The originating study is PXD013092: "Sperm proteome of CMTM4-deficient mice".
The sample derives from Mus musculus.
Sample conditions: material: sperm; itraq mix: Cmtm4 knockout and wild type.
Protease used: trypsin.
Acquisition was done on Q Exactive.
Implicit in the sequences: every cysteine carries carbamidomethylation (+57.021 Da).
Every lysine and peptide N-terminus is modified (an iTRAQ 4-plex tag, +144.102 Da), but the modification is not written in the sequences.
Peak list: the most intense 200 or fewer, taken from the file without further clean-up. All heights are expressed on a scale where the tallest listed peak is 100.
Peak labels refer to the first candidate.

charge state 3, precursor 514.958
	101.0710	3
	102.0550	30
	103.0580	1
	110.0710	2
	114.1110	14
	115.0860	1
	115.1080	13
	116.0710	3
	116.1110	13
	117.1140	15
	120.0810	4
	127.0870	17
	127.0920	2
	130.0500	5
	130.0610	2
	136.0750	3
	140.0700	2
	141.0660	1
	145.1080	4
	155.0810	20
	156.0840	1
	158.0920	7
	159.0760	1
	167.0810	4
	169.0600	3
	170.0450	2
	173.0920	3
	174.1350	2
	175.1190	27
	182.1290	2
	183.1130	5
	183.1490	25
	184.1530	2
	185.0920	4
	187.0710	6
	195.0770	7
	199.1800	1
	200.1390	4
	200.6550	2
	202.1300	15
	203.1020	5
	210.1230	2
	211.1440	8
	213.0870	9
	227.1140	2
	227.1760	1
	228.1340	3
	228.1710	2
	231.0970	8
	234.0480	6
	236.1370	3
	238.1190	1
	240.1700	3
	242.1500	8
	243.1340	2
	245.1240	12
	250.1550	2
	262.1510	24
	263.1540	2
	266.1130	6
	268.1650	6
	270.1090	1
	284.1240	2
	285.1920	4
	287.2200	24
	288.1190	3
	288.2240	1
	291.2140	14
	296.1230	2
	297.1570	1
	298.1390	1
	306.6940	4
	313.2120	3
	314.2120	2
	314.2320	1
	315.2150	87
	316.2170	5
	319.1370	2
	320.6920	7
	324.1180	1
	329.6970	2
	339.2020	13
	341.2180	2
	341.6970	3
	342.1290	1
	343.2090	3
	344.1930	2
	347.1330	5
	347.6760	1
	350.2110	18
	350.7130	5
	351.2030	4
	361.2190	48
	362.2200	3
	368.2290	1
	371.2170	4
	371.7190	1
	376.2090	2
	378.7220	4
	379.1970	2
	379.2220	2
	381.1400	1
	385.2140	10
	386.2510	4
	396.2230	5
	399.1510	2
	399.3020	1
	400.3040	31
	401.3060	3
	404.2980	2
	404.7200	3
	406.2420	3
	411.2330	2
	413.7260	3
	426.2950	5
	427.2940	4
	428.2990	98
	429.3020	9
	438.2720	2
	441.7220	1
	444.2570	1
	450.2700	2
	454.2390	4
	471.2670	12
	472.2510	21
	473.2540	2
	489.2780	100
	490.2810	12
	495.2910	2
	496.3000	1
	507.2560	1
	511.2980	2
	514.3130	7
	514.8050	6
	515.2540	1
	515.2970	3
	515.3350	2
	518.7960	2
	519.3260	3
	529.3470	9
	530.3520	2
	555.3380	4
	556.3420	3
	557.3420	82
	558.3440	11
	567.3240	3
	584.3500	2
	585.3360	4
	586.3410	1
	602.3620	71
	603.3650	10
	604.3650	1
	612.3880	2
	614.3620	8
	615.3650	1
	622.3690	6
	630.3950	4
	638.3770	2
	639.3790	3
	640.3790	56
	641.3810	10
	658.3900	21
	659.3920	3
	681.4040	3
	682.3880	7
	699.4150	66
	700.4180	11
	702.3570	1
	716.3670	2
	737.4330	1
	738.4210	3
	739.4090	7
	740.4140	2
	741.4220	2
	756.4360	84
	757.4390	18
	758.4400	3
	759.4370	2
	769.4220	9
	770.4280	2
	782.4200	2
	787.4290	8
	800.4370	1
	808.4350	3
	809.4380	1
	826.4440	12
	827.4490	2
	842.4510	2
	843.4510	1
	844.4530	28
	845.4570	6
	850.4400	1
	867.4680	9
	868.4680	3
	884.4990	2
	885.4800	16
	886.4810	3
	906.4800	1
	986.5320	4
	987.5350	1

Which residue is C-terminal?
Arginine, written R.

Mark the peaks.
175.1190 y1 +R, 262.1510 y2 +S, 361.2190 y3 +V, 489.2780 y4 +Q, 602.3620 y5 +L, 699.4150 y6 +P, 350.2110 y6++, 756.4360 y7 +G, 378.7220 y7++, 885.4800 y8 +E, 986.5320 y9 +T, 202.1300 b1 +G, 315.2150 b2 +L, 428.2990 b3 +I, 557.3420 b4 +E, 658.3900 b5 +T, 787.4290 b6 +E, 844.4530 b7 +G, 158.0920 y1-NH3, 245.1240 y2-NH3, 343.2090 y3-H2O, 344.1930 y3-NH3, 471.2670 y4-H2O, 472.2510 y4-NH3, 236.1370 y4-H2O++, 584.3500 y5-H2O, 585.3360 y5-NH3, 681.4040 y6-H2O, 682.3880 y6-NH3, 341.6970 y6-NH3++, 738.4210 y7-H2O, 739.4090 y7-NH3, 867.4680 y8-H2O, 640.3790 b5-H2O, 769.4220 b6-H2O, 826.4440 b7-H2O, 174.1350 a1, 287.2200 a2, 400.3040 a3, 529.3470 a4, 630.3950 a5, 759.4370 a6, 127.0870 int GP-CO, 155.0810 int GP, 159.0760 int EG-CO, 169.0600 int EG-H2O, 183.1490 int PL-CO, 187.0710 int EG, 199.1800 int LI-CO, 200.1390 int QV-CO, 203.1020 int ET-CO, 211.1440 int PL, 213.0870 int ET-H2O, 227.1760 int LI, 228.1340 int QV, 231.0970 int ET, 242.1500 int LQ, 243.1340 int IE, 266.1130 int EGP-H2O, 268.1650 int GPL, 270.1090 int TEG-H2O, 284.1240 int EGP, 288.1190 int TEG, 339.2020 int PLQ, 341.2180 int LQV, 396.2230 int GPLQ, 438.2720 int PLQV, 101.0710 Imm-Q, 102.0550 Imm-E, 145.1080 tag ion, 114.1110 reporter ion, 115.1080 reporter ion, 116.1110 reporter ion, 117.1140 reporter ion, 103.0580 Imm-E M+1, 156.0840 int GP M+1, 184.1530 int PL-CO M+1, 263.1540 y2 M+1, 288.2240 a2 M+1, 316.2170 b2 M+1, 350.7130 y6++ M+1, 362.2200 y3 M+1, 379.2220 y7++ M+1, 401.3060 a3 M+1, 429.3020 b3 M+1, 473.2540 y4-NH3 M+1, 490.2810 y4 M+1, 530.3520 a4 M+1, 558.3440 b4 M+1, 586.3410 y5-NH3 M+1, 603.3650 y5 M+1, 604.3650 y5 M+2, 641.3810 b5-H2O M+1, 659.3920 b5 M+1, 700.4180 y6 M+1, 740.4140 y7-NH3 M+1, 741.4220 y7-NH3 M+2, 757.4390 y7 M+1, 758.4400 y7 M+2, 770.4280 b6-H2O M+1, 827.4490 b7-H2O M+1, 845.4570 b7 M+1, 868.4680 y8-H2O M+1, 886.4810 y8 M+1, 987.5350 y9 M+1

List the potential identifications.
GLIETEGPLQVSR (very strong, 99%)

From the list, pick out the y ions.
y1, y2, y3, y4, y5, y6, y7, y8 and y9.

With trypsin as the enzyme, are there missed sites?
None were missed.